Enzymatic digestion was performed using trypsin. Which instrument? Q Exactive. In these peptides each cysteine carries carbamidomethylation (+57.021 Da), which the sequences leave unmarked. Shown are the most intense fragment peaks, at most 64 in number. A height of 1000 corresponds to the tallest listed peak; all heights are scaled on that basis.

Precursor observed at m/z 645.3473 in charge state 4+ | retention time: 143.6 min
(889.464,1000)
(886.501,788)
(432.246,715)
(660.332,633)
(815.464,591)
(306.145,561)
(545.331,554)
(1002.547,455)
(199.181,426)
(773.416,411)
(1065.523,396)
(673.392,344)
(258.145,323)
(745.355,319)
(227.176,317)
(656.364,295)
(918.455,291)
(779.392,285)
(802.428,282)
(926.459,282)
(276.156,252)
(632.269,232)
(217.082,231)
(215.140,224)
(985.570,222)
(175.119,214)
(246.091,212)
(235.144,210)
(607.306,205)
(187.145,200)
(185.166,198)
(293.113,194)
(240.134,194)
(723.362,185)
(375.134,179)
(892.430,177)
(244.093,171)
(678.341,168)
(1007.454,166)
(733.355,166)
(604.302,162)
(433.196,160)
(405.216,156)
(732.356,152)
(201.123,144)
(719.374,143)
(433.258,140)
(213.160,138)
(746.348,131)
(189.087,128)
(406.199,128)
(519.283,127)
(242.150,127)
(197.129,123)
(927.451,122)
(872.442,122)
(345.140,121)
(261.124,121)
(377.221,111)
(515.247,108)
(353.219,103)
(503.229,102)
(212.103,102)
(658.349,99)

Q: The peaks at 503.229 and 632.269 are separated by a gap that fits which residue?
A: Subtraction gives 129.040, which matches the residue mass of glutamate (E) (129.043).

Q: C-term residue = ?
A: Lysine, K.

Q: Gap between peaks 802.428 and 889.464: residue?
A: The peaks are 87.036 apart, matching serine (S) with residue mass 87.032.

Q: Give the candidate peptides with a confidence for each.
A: MNEKEIFDKVQTIISEQLGVEK, probability 0.99

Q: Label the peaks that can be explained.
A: [(276.16, "y2"), (432.25, "y4"), (545.33, "y5"), (673.39, "y6"), (802.43, "y7"), (889.46, "y8"), (1002.55, "y9"), (246.09, "b2"), (375.13, "b3"), (503.23, "b4"), (632.27, "b5"), (745.36, "b6"), (892.43, "b7"), (1007.45, "b8"), (258.15, "y2-H2O"), (656.36, "y6-NH3"), (872.44, "y8-NH3"), (723.36, "b12-H2O 2+"), (345.14, "SEQ internal")]